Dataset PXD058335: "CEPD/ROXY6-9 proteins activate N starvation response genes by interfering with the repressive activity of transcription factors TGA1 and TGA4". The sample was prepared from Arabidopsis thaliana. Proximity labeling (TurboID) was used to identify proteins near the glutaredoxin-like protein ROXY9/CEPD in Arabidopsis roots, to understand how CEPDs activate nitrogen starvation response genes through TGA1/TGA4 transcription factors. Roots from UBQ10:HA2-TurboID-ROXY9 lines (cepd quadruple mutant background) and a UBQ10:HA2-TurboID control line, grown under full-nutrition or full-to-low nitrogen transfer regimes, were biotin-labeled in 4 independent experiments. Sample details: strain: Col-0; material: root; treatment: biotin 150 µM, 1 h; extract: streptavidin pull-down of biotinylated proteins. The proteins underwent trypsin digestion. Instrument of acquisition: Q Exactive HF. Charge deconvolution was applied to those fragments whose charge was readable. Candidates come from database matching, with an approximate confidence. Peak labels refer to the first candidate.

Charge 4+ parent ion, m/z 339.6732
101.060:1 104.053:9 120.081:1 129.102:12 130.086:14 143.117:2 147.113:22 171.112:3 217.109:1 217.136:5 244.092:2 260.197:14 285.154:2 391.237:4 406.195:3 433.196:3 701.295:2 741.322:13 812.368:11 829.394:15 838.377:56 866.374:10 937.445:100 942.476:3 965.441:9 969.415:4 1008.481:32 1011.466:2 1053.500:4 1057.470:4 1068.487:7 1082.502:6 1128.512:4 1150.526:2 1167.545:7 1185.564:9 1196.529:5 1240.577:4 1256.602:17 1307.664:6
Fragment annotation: no ion series assigned
Potential peptides: none found
Observed mass: 1354.664 Da